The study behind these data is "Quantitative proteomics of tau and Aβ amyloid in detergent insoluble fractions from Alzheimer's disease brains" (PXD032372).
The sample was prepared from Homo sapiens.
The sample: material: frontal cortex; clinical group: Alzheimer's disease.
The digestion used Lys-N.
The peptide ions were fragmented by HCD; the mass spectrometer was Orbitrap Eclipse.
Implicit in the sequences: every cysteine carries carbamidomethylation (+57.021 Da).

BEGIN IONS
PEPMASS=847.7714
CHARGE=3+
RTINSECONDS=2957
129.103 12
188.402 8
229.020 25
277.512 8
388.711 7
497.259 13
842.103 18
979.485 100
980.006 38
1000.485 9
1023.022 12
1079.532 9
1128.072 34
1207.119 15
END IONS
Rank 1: KSAPSIPKENFSCLTRLDHNRA
P(correct): 60%
Peak assignments:
* 497.259 = y4
* 979.485 = y16++
* 1079.532 = y18++
* 1128.072 = y19++
* 1207.119 = y21++
* 1023.022 = b18++
* 842.103 = parent-NH3+++